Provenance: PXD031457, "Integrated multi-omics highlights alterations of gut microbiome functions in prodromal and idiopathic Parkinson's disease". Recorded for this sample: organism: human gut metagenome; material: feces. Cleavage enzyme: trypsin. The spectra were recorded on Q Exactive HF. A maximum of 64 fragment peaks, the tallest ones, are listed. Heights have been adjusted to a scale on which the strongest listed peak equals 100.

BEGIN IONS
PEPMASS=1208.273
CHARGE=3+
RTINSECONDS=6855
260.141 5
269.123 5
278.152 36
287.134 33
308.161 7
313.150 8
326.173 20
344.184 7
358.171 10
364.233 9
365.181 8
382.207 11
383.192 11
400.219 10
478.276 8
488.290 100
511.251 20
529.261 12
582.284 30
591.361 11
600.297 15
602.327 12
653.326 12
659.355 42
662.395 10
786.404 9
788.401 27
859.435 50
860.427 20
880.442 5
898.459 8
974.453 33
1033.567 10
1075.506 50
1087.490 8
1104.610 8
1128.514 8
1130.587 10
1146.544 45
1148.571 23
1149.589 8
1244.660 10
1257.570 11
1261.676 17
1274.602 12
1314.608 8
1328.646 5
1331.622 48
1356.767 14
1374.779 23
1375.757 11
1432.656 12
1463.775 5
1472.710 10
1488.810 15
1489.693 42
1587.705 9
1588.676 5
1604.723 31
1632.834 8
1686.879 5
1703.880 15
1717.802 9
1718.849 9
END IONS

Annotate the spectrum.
{"y2-H2O": 260.141, "int GNP": 269.123, "y2": 278.152, "int TGQ": 287.134, "b3-H2O": 326.173, "b3": 344.184, "int TGQA": 358.171, "int IIH": 364.233, "int GNPI": 382.207, "b4-H2O": 383.192, "int LTGQ": 400.219, "int HLIN": 478.276, "y4": 488.290, "b5-H2O": 511.251, "b5": 529.261, "b6-H2O": 582.284, "b6": 600.297, "y5": 602.327, "b7-H2O": 653.326, "y6": 659.355, "y7": 788.401, "y8": 859.435, "b10-H2O": 880.442, "b10": 898.459, "y9": 974.453, "y10": 1075.506, "y11-H2O": 1128.514, "b12-H2O": 1130.587, "y11": 1146.544, "b13-NH3": 1244.660, "y12-NH3": 1257.570, "b13": 1261.676, "y12": 1274.602, "y13-NH3": 1314.608, "y13": 1331.622, "b14-H2O": 1356.767, "b14": 1374.779, "y14": 1432.656, "b15": 1488.810, "y15": 1489.693, "y16-NH3": 1587.705, "y16": 1604.723, "b18-NH3": 1686.879, "b18": 1703.880, "y17": 1717.802}

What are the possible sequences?
ELTGQAAGGIIHLINSGATTLDGTGQATDAEGNPIMK (almost certain)